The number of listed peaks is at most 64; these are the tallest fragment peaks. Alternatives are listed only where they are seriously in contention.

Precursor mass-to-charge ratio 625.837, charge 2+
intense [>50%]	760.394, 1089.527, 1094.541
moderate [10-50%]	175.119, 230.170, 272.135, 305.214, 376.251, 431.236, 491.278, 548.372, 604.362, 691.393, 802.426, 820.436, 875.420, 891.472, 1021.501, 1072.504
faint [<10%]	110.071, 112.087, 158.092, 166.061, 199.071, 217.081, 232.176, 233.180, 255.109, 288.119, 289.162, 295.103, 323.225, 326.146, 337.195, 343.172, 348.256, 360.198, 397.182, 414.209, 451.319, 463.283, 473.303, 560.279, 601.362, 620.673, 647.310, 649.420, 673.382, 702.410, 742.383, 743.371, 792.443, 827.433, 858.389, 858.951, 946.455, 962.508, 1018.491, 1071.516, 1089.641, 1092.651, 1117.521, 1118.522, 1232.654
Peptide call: (tmtpro)-ADLSEAANR (0.99)
Modifications: a TMTpro tag on the N-terminus | Molecular formula: C45[13C]7H88N14[15N]2O19 | Theoretical neutral mass: 1249.6587 Da | Explained intensity: 53% | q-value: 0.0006 | Species: Mus musculus | Observed mass: 1249.659 Da | Cleavage: one end was not made by the enzyme | Order not fixed by the main ion series: none
Identified fragments: 112.09 is imm R-NH3, 158.09 is y(1)-NH3, 175.12 is y(1), 199.07 is internal-SE-H2O, 217.08 is internal-SE, 272.14 is y(2)-NH3, 288.12 is internal-SEA, 289.16 is y(2), 305.21 is whole tag, 343.17 is y(3)-NH3, 348.26 is a(1), 360.20 is y(3), 376.25 is b(1), 414.21 is y(4)-NH3, 431.24 is y(4), 463.28 is a(2), 491.28 is b(2), 560.28 is y(5), 604.36 is b(3), 647.31 is y(6), 673.38 is b(4)-H2O, 691.39 is b(4), 742.38 is y(7)-H2O, 743.37 is y(7)-NH3, 760.39 is y(7), 792.44 is a(5), 802.43 is b(5)-H2O, 820.44 is b(5), 858.39 is y(8)-NH3, 875.42 is y(8), 891.47 is b(6), 962.51 is b(7)

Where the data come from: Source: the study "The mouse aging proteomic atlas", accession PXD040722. Taxonomy: Mus musculus. Experimental condition: strain: C57BL/6J; genotype: wild type; mixed in run: ages 6, 15, 24 and 30 months. The proteins were cleaved with trypsin. The mass spectrometer was Orbitrap Fusion Lumos.